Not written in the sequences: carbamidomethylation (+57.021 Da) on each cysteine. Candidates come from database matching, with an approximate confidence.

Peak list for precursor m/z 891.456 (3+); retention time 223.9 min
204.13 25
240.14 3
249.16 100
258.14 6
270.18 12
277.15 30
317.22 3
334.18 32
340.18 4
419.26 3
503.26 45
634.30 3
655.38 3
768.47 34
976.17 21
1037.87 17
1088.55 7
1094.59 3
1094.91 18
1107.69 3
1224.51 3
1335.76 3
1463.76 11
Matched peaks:
503.26  y4
768.47  b7
340.18  internal PIE
655.38  b6
1335.76  b12
1224.51  y11
634.30  y5
Top candidate: RVTVAQLPIEVELSDADAMMPQMK, probable
Monoisotopic mass: 2671.3383 Da; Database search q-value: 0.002; Protein: Cytochrome c-type biogenesis protein (cycH, A0A140FWM3); Position in protein: 327-350; Observed mass: 2671.346 Da; Residues the ladder does not order: R1-Q6, P8-E12, S14-M19, P21-K24

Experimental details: In terms of species, the sample is from Pseudomonas putida KT2440. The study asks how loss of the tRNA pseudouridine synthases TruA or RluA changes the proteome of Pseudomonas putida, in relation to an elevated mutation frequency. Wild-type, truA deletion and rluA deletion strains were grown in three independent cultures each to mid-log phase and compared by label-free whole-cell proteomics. The sample: strain: PaW85 (KT2440 isogenic); material: whole cells; genotype: rluA deletion; medium: M9 glucose + casamino acids; time: mid-log phase. Cleaved with trypsin. Instrument = LTQ Orbitrap XL.